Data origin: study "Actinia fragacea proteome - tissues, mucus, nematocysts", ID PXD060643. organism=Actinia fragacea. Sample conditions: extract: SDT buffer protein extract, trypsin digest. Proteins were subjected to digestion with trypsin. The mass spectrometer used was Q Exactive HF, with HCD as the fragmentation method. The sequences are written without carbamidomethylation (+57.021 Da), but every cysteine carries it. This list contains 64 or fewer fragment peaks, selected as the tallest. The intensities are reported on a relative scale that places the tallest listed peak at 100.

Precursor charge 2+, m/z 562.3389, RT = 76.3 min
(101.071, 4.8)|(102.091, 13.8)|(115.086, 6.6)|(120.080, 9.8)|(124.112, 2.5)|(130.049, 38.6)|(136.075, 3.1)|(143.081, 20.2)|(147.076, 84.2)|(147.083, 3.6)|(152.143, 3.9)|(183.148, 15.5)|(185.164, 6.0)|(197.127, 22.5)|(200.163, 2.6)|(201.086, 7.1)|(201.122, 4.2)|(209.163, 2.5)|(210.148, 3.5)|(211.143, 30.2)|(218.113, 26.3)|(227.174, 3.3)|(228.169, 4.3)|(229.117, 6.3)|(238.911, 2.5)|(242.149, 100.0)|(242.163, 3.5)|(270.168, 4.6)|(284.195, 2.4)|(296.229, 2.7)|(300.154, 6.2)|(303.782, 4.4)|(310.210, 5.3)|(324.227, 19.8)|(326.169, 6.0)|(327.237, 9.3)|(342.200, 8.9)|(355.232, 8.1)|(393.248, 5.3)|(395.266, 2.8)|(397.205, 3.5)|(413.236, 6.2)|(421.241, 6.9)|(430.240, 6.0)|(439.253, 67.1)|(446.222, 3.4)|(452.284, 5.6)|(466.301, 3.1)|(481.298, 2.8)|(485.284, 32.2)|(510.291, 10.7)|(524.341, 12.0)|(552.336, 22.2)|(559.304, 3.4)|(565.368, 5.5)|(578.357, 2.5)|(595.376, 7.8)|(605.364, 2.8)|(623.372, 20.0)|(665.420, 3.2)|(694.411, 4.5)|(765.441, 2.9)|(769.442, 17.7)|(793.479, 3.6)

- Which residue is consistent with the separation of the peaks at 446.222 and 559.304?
  Observed difference: 113.082. Matching residue: leucine or isoleucine (L/I). Residue mass: 113.084.

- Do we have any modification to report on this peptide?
  The answer is no.

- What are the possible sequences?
  AAVIPLLDLAQ
Est. probability: 99%

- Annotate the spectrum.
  {"101.071": "imm Q", "115.086": "a2", "130.049": "y1-NH3", "143.081": "b2", "147.076": "y1", "183.148": "int. IP-CO", "201.086": "y2-NH3", "201.122": "int. LD-CO", "211.143": "int. IP", "218.113": "y2", "227.174": "int. LL", "229.117": "int. LD", "242.149": "b3", "284.195": "int. AVI", "300.154": "int. DLA", "310.210": "int. VIP", "324.227": "int. IPL", "327.237": "a4", "342.200": "int. LLD", "355.232": "b4", "413.236": "int. LDLA", "439.253": "int. PLLD", "446.222": "y4", "452.284": "b5", "552.336": "int. PLLDL", "559.304": "y5", "565.368": "b6", "623.372": "int. PLLDLA", "769.442": "y7", "793.479": "b8"}

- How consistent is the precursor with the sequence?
  The theoretical value, m/z 562.3397, yields a relative error of -1.4 ppm.